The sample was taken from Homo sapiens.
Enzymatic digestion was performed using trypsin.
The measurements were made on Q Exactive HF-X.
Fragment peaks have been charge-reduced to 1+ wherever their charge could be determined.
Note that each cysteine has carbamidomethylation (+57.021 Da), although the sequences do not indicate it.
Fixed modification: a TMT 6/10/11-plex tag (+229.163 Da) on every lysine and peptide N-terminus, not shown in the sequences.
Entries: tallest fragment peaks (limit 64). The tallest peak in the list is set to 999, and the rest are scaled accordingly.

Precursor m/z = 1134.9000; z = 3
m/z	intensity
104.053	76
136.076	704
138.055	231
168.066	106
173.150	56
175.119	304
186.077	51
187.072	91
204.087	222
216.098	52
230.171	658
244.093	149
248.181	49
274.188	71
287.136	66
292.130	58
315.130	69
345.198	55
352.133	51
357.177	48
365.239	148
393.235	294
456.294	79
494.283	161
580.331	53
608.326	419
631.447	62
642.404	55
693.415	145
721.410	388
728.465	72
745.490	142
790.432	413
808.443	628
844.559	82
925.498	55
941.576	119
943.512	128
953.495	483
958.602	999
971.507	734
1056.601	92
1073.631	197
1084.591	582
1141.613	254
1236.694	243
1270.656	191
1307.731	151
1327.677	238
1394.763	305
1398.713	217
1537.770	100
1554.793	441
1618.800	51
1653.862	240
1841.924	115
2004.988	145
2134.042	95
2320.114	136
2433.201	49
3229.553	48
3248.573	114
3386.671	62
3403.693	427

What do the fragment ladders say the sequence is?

Since the precursor at m/z 1134.9000 has charge 3+, its neutral mass is 3401.678 Da.

y fragments, read from the C-terminus, starting with one water and one proton (19.018):
y1 175.119: +156.101 = R
y2 274.188: +99.069 = V
y3 631.447: +357.259 = K(+229.16)
y4 745.490: +114.043 = N
y5 844.559: +99.069 = V
y6 958.602: +114.043 = N
y7 1073.631: +115.029 = D
y8 1236.694: +163.063 = Y
y9 1307.731: +71.037 = A
y10 1394.763: +87.032 = S
y11 1554.793: +160.030 = C(+57.02)
y12 1653.862: +99.069 = V
y14 1841.924: +188.062 = a mass that would fit G + M, or S + T
y15 2004.988: +163.064 = Y
MH+ exceeds the last y ion by 1397.70, corresponding to an unresolved gap

The b ladder begins at 1.007 (a proton) and is read from the N-terminus:
b1 393.235: +392.228 = Y with the terminal +229.16
b2 494.283: +101.048 = T
b3 608.326: +114.043 = N
b4 721.410: +113.084 = L/I
b5 808.443: +87.033 = S
b6 971.507: +163.064 = Y
b7 1084.591: +113.084 = L/I
b8 1141.613: +57.022 = G
b9 1270.656: +129.043 = E
b10 1327.677: +57.021 = G
b11 1398.713: +71.036 = A
b13 1618.800: +220.087 = a mass that would fit G + Y

Across the two ladders, b 1618.800 to the complement of y 1841.924: 57.03 = G
Across the two ladders, b 1618.800 to the complement of y 1653.862: 131.03 = M

The spectrum is assigned to YTNLSYIGEGAYGMVCSAYDNVNKVR, calculated mass 3401.679 Da. The masses do not tell L from I, so that choice is not read from the ladders.

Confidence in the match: very high
Identified fragments:
m/z 958.60: y6
m/z 971.51: b6
m/z 136.08: immonium Y
m/z 230.17: whole tag
m/z 808.44: b5
m/z 1084.59: b7
m/z 953.50: b6-H2O
m/z 1554.79: y11
m/z 608.33: b3
m/z 790.43: b5-H2O
m/z 721.41: b4
m/z 1394.76: y10
m/z 175.12: y1
m/z 393.24: b1
m/z 1141.61: b8
m/z 1236.69: y8
m/z 1653.86: y12
m/z 1327.68: b10
m/z 1398.71: b11
m/z 1073.63: y7
m/z 1270.66: b9
m/z 494.28: b2
m/z 1307.73: y9
m/z 244.09: internal GEG
m/z 365.24: a1
m/z 693.42: a4
m/z 2004.99: y15
m/z 745.49: y4
m/z 943.51: a6
m/z 941.58: y6-NH3
m/z 1841.92: y14
m/z 1537.77: y11-NH3
m/z 1056.60: y7-NH3
m/z 187.07: internal GE
m/z 844.56: y5
m/z 104.05: immonium M
m/z 728.47: y4-NH3
m/z 274.19: y2
m/z 315.13: internal GEGA
m/z 631.45: y3
m/z 292.13: internal GAY
m/z 580.33: a3
m/z 216.10: internal TN
m/z 1618.80: b13
m/z 352.13: internal YGM
m/z 357.18: internal IGEG